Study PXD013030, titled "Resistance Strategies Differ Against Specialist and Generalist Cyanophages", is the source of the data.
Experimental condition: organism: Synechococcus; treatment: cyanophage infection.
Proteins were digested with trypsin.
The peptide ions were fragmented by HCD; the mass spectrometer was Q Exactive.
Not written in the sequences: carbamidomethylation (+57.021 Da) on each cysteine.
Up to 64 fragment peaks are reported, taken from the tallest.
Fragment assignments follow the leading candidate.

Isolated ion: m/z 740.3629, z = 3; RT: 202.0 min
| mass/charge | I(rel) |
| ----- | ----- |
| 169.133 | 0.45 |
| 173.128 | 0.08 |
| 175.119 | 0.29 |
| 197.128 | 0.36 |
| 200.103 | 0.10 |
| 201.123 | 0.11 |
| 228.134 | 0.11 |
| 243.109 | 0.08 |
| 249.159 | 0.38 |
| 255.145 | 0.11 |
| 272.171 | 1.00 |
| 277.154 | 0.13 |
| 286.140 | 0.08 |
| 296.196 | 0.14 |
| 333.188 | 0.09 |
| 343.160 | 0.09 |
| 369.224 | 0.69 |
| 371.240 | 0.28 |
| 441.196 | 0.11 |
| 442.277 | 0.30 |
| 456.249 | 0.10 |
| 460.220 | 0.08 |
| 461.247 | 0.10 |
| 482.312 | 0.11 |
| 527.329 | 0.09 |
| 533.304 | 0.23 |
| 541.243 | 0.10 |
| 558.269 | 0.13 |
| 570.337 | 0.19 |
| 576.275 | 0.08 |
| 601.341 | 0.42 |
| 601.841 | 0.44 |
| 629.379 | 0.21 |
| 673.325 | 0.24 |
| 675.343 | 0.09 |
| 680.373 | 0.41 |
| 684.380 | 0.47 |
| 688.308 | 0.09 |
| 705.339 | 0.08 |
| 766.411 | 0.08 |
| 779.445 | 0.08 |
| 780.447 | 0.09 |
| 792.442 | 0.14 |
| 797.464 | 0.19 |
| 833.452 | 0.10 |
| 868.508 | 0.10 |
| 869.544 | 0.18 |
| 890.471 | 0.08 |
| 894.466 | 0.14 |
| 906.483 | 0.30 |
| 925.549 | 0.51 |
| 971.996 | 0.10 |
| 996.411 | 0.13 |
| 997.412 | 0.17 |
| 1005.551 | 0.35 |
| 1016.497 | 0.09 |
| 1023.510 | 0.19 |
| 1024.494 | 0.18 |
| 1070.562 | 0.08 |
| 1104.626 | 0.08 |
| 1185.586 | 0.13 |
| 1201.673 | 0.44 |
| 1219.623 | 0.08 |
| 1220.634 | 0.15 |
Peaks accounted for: [(175.119, "y1"), (272.171, "y2"), (371.240, "y3"), (442.277, "y4"), (570.337, "y5"), (684.380, "y6"), (797.464, "y7"), (868.508, "y8"), (1070.562, "y10"), (1185.586, "y11"), (200.103, "b3"), (558.269, "b6"), (705.339, "b7"), (255.145, "y2-NH3"), (541.243, "b6-NH3"), (688.308, "b7-NH3")]
ID: AAGMNLFQ(deam)TVDSDALNQAVPR - highly likely, 85%; alternatively AAGMNLFQTVDSDALNQAVPR as its M+1 isotope - less likely, 5%
The extra dalton could be deamidation or an isotope peak.
PTMs: deamidation on Q8
Molecular formula: C94H151N27O33S
Error: -0.9 ppm
Share of listed intensity explained: 28%
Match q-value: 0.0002
Stretches of unproven order: A1-G3, M4-L6, Q8-V10, S12-D13